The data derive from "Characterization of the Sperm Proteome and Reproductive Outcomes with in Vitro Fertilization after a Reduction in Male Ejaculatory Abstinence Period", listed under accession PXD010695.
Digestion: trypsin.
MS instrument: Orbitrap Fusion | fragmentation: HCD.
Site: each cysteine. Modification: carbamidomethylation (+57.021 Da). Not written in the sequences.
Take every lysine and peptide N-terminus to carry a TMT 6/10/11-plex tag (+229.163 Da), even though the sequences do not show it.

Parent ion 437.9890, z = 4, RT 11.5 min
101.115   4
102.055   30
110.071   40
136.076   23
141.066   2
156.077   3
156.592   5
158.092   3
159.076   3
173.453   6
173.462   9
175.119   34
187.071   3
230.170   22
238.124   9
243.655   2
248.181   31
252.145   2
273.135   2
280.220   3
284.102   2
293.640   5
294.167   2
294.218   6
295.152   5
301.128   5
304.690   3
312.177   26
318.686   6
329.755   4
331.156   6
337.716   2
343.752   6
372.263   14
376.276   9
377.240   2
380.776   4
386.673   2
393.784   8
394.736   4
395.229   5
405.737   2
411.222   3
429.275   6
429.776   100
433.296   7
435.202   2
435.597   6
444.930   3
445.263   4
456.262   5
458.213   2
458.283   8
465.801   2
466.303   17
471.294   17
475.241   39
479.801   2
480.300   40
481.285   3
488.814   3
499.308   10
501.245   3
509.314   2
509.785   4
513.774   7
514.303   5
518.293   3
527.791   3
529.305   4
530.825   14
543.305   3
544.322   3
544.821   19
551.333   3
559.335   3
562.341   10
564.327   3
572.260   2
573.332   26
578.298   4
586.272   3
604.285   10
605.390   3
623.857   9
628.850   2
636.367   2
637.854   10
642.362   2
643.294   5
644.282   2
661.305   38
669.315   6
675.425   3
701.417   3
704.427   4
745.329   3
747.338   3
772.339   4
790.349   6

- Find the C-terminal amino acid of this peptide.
  R, arginine.

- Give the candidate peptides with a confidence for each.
  KVGDTEGEYHR
Match confidence: high

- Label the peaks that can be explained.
  - E immonium, 102.055
- H immonium, 110.071
- Y immonium, 136.076
- y(2)(2+), 156.592
- y(1)-NH3, 158.092
- int. EG-CO, 159.076
- y(1), 175.119
- int. EG, 187.071
- intact tag, 230.170
- y(3)(2+), 238.124
- int. YH-CO, 273.135
- y(4)-H2O(2+), 293.640
- y(2)-H2O, 294.167
- b(1)(2+), 294.218
- y(2)-NH3, 295.152
- int. YH, 301.128
- y(2), 312.177
- y(5)(2+), 331.156
- b(2)(2+), 343.752
- b(3)(2+), 372.263
- y(6)-H2O(2+), 386.673
- b(4)(2+), 429.776
- y(3)-NH3, 458.213
- b(5)-H2O(2+), 471.294
- y(3), 475.241
- b(5)(2+), 480.300
- b(6)(2+), 544.821
- b(7)-H2O(2+), 564.327
- b(7)(2+), 573.332
- y(4)-H2O, 586.272
- y(4), 604.285
- b(8)-H2O(2+), 628.850
- b(8)(2+), 637.854
- y(5)-H2O, 643.294
- y(5)-NH3, 644.282
- y(5), 661.305
- y(6)-H2O, 772.339
- y(6), 790.349

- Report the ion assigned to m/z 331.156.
  The m/z 331.156 peak is y(5)(2+), meaning the last 5 residues (GEYHR), charge 2+.